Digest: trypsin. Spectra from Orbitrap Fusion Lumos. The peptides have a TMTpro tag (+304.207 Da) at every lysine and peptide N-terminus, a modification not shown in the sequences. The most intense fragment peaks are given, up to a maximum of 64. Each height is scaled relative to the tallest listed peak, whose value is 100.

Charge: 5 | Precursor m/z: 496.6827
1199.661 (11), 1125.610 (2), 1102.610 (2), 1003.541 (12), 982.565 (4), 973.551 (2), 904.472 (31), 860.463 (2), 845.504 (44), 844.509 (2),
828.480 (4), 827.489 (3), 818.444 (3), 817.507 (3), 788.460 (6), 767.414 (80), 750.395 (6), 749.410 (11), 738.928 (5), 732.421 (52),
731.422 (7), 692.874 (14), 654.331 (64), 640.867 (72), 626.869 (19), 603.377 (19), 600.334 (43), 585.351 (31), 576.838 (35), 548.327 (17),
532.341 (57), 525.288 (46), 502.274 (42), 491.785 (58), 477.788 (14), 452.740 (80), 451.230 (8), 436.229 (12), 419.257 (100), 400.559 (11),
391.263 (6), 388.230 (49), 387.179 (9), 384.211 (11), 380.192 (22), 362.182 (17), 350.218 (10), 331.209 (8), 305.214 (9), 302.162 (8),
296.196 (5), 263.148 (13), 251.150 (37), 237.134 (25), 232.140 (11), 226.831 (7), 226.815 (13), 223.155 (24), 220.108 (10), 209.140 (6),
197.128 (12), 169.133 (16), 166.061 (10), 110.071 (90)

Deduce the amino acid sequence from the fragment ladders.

Given a precursor m/z of 496.6827 and a charge of 5+, the neutral mass equals 2478.377 Da.

y fragments, read from the C-terminus, starting with one water and one proton (19.018):
y2 232.140: +213.122 = possibly G + R, or N + V
y3 331.209: +99.069 = V
y4 388.230: +57.021 = G
y5 525.288: +137.058 = H
y6 654.331: +129.043 = E
y7 767.414: +113.083 = L/I
y8 904.472: +137.058 = H
y9 1003.541: +99.069 = V
y10 1102.610: +99.069 = V
y11 1199.661: +97.051 = P
MH+ minus the last y ion: 1279.72 = an unresolved gap

Reading from the N-terminal end, the b series starts at a proton (1.007):
b1 419.257: +418.250 = N with the terminal +304.21
b2 532.341: +113.084 = L/I
b3 603.377: +71.036 = A
b4 732.421: +129.044 = E
b5 845.504: +113.083 = L/I
b6 982.565: +137.061 = H

The complement of y 1199.661 lies 298.17 from b 982.565: an unresolved gap

Combined: NLAELH[298.17 Da]PVVHLEHGV[213.122 Da]. These steps give only the mass of each gap. L = Leu or Ile.

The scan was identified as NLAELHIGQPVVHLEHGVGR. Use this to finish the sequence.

298.17: IGQ, 298.164 by calculation
213.122: GR, 213.123 by calculation
Its calculated mass is 2478.378 Da, and the precursor gives 2478.377.

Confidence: 0.99
Fragment annotation: 110.07 = Imm-H, 169.13 = internal-PV-CO, 197.13 = internal-PV, 209.14 = internal-VH-CO, 223.16 = internal-LH-CO, 232.14 = y2, 237.13 = internal-VH, 251.15 = internal-LH, 263.15 = y5++, 296.20 = internal-PVV, 302.16 = y8+++, 305.21 = cleaved tag, 331.21 = y3, 350.22 = internal-VHL, 362.18 = internal-ELH-H2O, 380.19 = internal-ELH, 384.21 = y7++, 388.23 = y4, 391.26 = a1, 400.56 = y11+++, 419.26 = b1, 436.23 = internal-HIGQ, 451.23 = internal-AELH, 452.74 = y8++, 491.79 = b6++, 502.27 = y9++, 525.29 = y5, 532.34 = b2, 548.33 = b7++, 576.84 = b8++, 600.33 = y11++, 603.38 = b3, 640.87 = b9++, 654.33 = y6, 692.87 = y13++, 732.42 = b4, 738.93 = b11++, 749.41 = y14++, 750.40 = y7-NH3, 767.41 = y7, 788.46 = b12++, 817.51 = a5, 827.49 = b5-H2O, 828.48 = b5-NH3, 845.50 = b5, 904.47 = y8, 982.57 = b6, 1003.54 = y9, 1102.61 = y10, 1199.66 = y11